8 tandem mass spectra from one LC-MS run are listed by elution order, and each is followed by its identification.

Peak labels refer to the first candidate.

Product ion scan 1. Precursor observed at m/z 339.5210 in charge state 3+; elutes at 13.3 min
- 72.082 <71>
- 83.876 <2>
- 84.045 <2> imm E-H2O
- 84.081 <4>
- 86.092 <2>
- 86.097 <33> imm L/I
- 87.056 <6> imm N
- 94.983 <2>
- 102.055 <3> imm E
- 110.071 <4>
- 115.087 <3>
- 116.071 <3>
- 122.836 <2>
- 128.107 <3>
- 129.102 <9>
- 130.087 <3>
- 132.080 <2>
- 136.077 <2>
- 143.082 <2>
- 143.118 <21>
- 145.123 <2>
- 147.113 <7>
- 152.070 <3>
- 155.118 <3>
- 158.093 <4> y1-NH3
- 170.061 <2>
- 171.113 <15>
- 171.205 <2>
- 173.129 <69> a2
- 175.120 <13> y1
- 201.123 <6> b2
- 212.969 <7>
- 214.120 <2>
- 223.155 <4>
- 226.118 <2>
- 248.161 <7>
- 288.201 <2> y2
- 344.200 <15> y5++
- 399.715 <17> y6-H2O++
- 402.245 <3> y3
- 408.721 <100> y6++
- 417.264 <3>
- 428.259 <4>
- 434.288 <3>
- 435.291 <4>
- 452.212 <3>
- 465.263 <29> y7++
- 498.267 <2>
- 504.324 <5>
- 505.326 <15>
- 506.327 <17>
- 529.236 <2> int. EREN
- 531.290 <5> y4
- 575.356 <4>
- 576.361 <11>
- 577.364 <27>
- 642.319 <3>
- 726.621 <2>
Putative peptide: SLERENIR, 99%
Calculated mass: 1015.5411 Da
Precursor mass error: +0.1 ppm
Intensity explained: 51%
Observed mass: 1015.541 Da

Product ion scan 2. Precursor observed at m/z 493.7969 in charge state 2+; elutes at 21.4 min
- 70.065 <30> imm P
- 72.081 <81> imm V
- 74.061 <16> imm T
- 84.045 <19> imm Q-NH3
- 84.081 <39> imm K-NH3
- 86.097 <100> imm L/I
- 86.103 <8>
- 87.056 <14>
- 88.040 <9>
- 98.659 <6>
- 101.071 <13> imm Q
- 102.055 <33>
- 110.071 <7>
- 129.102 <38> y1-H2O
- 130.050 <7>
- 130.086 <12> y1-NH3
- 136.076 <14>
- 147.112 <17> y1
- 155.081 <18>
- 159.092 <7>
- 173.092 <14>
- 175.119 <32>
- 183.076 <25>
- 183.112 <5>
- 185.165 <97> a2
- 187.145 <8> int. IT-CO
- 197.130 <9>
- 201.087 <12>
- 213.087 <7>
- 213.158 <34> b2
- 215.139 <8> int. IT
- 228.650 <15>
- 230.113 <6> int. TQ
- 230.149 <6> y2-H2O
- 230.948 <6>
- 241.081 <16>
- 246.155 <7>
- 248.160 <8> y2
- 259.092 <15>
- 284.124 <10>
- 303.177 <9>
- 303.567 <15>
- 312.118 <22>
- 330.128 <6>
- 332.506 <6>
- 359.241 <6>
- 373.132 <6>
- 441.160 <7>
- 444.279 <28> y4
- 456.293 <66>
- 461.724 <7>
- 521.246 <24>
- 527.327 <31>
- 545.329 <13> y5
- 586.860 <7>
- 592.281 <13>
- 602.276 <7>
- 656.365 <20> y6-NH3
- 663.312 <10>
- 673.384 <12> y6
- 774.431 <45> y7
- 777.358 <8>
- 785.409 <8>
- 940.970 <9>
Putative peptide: VITQTPVTK, 99%
Calculated mass: 985.5808 Da
Precursor mass error: -1.6 ppm
Intensity explained: 54%
Observed mass: 985.579 Da

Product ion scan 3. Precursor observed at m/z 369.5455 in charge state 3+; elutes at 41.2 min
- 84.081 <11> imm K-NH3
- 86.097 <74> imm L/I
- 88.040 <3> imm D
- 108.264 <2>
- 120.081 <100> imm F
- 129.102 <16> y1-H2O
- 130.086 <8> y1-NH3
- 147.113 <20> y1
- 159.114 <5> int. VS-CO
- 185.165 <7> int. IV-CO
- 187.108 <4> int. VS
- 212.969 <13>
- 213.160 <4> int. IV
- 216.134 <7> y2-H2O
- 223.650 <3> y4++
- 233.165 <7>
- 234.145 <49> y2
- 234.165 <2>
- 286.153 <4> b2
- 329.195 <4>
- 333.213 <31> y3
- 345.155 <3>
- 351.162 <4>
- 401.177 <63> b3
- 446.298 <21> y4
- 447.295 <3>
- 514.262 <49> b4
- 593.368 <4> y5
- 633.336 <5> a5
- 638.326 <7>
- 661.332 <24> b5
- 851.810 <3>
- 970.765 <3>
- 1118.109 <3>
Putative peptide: REDLFIVSK, 99%
Calculated mass: 1105.6132 Da
Precursor mass error: +1.4 ppm
Intensity explained: 90%
Observed mass: 1105.615 Da

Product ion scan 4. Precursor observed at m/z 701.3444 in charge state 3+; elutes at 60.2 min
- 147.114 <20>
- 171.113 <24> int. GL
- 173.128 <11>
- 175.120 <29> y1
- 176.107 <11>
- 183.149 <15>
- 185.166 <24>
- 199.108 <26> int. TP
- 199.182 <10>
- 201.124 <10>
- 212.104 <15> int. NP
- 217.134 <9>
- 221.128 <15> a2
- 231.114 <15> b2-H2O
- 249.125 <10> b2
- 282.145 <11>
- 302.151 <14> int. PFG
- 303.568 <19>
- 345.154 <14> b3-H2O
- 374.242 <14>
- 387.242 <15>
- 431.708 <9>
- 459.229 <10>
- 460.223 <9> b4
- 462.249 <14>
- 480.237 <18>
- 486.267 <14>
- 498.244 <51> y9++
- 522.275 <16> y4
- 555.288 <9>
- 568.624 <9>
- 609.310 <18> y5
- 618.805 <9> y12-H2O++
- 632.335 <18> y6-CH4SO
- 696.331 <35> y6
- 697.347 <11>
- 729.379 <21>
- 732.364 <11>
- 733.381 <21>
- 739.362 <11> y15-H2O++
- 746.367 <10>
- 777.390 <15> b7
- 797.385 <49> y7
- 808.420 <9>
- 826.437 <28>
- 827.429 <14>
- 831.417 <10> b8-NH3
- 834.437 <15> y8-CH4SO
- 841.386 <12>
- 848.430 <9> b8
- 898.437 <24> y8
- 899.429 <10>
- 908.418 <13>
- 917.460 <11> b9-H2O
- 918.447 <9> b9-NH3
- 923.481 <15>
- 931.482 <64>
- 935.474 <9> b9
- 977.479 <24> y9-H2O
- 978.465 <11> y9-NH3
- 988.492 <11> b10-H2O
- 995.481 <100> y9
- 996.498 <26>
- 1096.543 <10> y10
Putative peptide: FTNPFGLASATPTTSSSM[Oxidation]IR, 99%
Calculated mass: 2101.0150 Da
Precursor mass error: -1.7 ppm
Intensity explained: 55%
Observed mass: 2101.011 Da

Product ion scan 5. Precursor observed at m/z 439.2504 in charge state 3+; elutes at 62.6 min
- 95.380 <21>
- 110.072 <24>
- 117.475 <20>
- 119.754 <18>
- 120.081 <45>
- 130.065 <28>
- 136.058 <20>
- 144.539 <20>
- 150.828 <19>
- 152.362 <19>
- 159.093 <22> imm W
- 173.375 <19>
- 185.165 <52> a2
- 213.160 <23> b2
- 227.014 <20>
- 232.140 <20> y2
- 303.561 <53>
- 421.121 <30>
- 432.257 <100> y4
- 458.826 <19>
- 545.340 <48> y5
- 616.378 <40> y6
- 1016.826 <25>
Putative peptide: IVATWEAISLGR, 90%
Calculated mass: 1314.7296 Da
Precursor mass error: -0.2 ppm
Intensity explained: 43%
Observed mass: 1314.729 Da

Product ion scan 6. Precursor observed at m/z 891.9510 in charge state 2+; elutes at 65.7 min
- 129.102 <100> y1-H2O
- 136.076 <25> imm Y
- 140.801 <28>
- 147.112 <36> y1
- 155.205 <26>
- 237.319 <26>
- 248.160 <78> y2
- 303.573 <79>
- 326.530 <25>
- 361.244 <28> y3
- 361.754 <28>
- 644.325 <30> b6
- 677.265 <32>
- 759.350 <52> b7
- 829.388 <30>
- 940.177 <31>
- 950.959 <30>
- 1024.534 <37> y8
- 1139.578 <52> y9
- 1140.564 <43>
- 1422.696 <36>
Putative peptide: KEDSLADWYSQVITK, 90%
Calculated mass: 1781.8836 Da
Precursor mass error: +2.2 ppm
Intensity explained: 51%
Observed mass: 1781.887 Da

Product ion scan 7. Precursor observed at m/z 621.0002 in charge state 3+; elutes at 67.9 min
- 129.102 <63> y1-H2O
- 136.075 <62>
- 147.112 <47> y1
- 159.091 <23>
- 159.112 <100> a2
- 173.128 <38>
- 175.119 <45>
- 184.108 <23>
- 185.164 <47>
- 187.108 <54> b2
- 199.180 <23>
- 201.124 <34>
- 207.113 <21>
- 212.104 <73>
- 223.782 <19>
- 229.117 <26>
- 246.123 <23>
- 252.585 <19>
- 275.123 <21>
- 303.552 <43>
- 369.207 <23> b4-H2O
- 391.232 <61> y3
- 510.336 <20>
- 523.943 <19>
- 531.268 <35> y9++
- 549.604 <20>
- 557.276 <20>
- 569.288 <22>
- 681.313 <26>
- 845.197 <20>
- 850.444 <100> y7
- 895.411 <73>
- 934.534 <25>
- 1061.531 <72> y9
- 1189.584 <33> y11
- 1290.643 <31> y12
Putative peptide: SVISLATGAPNPNTFPFK, 90%
Calculated mass: 1859.9781 Da
Precursor mass error: +0.3 ppm
Intensity explained: 44%
Observed mass: 1859.979 Da

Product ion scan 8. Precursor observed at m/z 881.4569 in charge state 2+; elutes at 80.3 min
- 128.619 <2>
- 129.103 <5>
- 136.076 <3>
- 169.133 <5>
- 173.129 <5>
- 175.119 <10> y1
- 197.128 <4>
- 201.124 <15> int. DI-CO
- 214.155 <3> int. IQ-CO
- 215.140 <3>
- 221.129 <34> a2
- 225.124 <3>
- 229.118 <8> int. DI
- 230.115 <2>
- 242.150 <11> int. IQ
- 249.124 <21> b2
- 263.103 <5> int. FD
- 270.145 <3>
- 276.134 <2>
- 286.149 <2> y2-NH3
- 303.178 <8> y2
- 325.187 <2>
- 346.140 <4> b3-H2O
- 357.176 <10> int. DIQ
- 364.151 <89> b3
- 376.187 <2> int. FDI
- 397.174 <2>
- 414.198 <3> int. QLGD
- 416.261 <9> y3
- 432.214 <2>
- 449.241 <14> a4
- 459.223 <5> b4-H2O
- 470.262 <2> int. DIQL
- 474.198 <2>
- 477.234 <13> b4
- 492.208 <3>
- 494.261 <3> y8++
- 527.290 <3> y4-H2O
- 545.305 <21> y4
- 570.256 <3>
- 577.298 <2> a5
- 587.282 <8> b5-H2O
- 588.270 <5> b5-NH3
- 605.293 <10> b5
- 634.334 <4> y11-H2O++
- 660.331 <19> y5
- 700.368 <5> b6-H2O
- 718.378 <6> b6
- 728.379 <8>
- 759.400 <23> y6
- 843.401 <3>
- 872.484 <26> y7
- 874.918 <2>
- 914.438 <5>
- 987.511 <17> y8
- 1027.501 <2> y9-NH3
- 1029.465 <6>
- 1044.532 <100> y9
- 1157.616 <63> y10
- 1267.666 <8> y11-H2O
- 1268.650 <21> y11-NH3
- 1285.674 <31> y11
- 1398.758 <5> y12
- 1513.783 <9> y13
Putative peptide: TFDIQLGDIVDEIQR, 99%
Calculated mass: 1760.8945 Da
Precursor mass error: +2.7 ppm
Intensity explained: 90%
Observed mass: 1760.899 Da

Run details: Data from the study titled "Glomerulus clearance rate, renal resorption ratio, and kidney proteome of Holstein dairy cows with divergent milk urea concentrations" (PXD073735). Source organism: Bos taurus. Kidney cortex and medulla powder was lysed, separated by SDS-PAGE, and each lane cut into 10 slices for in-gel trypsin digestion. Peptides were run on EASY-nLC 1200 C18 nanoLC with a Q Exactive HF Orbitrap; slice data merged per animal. Sample conditions: strain: German Holstein; material: kidney cortex and medulla; medium: total mixed ration, 15% crude protein. The protein sample was treated with trypsin for digestion. MS/MS acquired on Q Exactive HF.